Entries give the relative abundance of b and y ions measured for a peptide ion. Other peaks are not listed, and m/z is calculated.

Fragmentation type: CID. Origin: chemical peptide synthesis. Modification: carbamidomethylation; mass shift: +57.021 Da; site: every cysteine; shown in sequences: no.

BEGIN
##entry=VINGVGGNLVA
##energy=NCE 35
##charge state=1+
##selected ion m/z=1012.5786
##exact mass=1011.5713
Ion m/z	intensity	Ion
483.293	0.02	b5+
530.293	0.04	y6+
540.314	0.02	b6+
597.336	0.03	b7+
629.362	0.02	y7+
686.383	0.04	y8+
711.378	0.11	b8+
800.426	0.13	y9+
824.462	0.68	b9+
923.531	1.00	b10+
END

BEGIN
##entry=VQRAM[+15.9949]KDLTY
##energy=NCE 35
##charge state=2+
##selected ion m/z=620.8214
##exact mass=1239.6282
Ion m/z	intensity	Ion
182.081	0.04	y1+
228.134	0.02	b2+
283.129	0.18	y2+
365.705	0.04	b6++
384.235	0.10	b3+
393.689	0.01	y6++
396.213	0.04	y3+
423.219	0.13	b7++
429.207	0.01	y7++
455.272	0.09	b4+
479.761	0.49	b8++
507.258	0.16	y8++
511.240	0.05	y4+
530.284	1.00	b9++
571.287	0.07	y9++
602.308	0.51	b5+
639.335	0.09	y5+
730.403	0.16	b6+
786.370	0.01	y6+
845.430	0.20	b7+
857.407	0.02	y7+
958.514	0.20	b8+
1013.508	0.02	y8+
1059.562	0.02	b9+
END

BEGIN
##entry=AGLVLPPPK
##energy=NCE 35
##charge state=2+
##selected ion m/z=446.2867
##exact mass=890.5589
Ion m/z	intensity	Ion
242.150	0.27	b3+
244.166	0.04	y2+
325.715	0.03	y6++
341.218	0.53	y3+
382.257	0.37	y7++
410.768	0.06	y8++
438.271	1.00	y4+
454.302	0.29	b5+
551.355	0.87	y5+
648.408	0.04	b7+
650.424	0.46	y6+
745.461	0.02	b8+
763.508	0.03	y7+
END

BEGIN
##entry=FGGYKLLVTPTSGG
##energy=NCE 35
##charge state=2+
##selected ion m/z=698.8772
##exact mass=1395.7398
Ion m/z	intensity	Ion
220.093	0.02	y3+
321.140	0.02	y4+
418.193	0.50	y5+
425.182	0.02	b4+
519.241	0.83	y6+
553.277	0.03	b5+
589.334	0.04	b11++
596.832	0.02	y12++
618.309	0.16	y7+
625.343	0.01	y13++
632.850	0.07	b12++
661.361	0.15	b13++
666.361	0.06	b6+
731.393	0.06	y8+
779.445	0.16	b7+
844.477	0.05	y9+
878.513	1.00	b8+
972.572	0.03	y10+
979.561	0.70	b9+
1177.662	0.05	b11+
END

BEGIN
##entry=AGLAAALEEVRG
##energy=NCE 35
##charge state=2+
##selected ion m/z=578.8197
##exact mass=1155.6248
Ion m/z	intensity	Ion
232.140	0.09	y2+
242.150	0.05	b3+
313.187	0.08	b4+
331.209	0.10	y3+
384.224	0.14	b5+
455.261	0.24	b6+
458.248	0.03	y9++
460.251	0.19	y4+
514.790	0.10	y10++
541.304	1.00	b11++
543.301	0.08	y11++
568.345	0.18	b7+
589.294	0.37	y5+
697.388	0.13	b8+
702.378	0.37	y6+
773.415	0.38	y7+
826.430	0.09	b9+
844.452	0.26	y8+
915.489	0.10	y9+
925.499	0.14	b10+
END

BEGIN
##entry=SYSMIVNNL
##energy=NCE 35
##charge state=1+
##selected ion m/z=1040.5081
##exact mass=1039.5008
Ion m/z	intensity	Ion
338.135	0.07	b3+
360.188	0.04	y3+
459.256	0.37	y4+
469.175	0.12	b4+
572.340	0.16	y5+
582.259	0.60	b5+
681.328	0.72	b6+
703.381	0.13	y6+
790.413	0.28	y7+
795.371	0.34	b7+
909.413	1.00	b8+
END

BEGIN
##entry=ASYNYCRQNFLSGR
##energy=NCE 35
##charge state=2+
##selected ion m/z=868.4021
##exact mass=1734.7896
Ion m/z	intensity	Ion
319.172	0.37	y3+
411.217	0.05	y7++
432.257	0.37	y4+
436.183	0.11	b4+
458.193	0.11	b7++
489.267	0.16	y8++
569.283	0.11	y9++
579.325	0.58	y5+
599.246	0.21	b5+
650.814	0.37	y10++
652.777	0.37	b10++
693.368	0.74	y6+
707.836	0.37	y11++
709.320	0.05	b11++
759.277	0.05	b6+
781.346	0.26	b13++
789.368	0.37	y12++
821.426	1.00	y7+
832.884	0.21	y13++
915.378	0.47	b7+
977.528	0.05	y8+
1043.436	0.32	b8+
1157.479	0.58	b9+
1304.548	0.47	b10+
1417.632	0.89	b11+
1504.664	0.21	b12+
1561.685	0.58	b13+
END

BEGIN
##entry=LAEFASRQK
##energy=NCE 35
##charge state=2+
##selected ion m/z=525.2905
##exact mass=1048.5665
Ion m/z	intensity	Ion
185.128	0.35	b2+
259.656	0.04	y4++
275.171	0.04	y2+
295.174	0.02	y5++
314.171	0.28	b3+
368.709	0.26	y6++
388.208	0.02	b7++
431.272	0.17	y3+
433.230	0.98	y7++
452.238	0.04	b8++
461.239	0.24	b4+
468.749	1.00	y8++
518.305	0.54	y4+
532.277	0.04	b5+
589.342	0.78	y5+
619.309	0.20	b6+
736.410	0.76	y6+
775.410	0.24	b7+
865.453	0.41	y7+
903.468	0.24	b8+
936.490	0.07	y8+
END